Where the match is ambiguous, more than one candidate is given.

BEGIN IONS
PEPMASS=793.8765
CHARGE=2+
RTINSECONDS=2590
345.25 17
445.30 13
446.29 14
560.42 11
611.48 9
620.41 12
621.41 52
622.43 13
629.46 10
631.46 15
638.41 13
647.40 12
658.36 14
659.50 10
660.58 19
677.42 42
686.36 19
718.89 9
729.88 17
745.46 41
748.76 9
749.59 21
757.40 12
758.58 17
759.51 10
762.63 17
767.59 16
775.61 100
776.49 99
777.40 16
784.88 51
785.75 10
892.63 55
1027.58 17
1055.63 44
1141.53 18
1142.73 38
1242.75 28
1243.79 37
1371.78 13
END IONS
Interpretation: (cam)-ASQTSYFNANTPTK (confidence 0.65)
Labelled peaks: 892.63: y(8), 784.88: parent-H2O++, 1055.63: y(9), 677.42: b(6)-H2O, 745.46: y(7), 1142.73: y(10), 1243.79: y(11), 1242.75: b(11), 686.36: y(12)++, 1141.53: b(10), 1027.58: b(9), 345.25: y(3), 729.88: y(13)++, 631.46: y(6), 446.29: y(4), 445.30: b(4), 1371.78: y(12), 560.42: y(5)

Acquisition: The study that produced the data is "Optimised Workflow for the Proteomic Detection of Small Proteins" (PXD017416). The sample derives from Bacillus subtilis subsp. subtilis str. 168. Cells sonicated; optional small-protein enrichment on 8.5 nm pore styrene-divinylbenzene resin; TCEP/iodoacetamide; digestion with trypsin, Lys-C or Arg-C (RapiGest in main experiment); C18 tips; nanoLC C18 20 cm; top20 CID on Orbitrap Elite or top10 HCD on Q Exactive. Experimental condition: strain: 168 trp+; material: cells; extract: trypsin digest; method: LTQ Orbitrap Elite, CID. enzyme=trypsin. MS2 fragmentation method: CID. Low-resolution MS/MS; allow 0.5 m/z on fragment masses.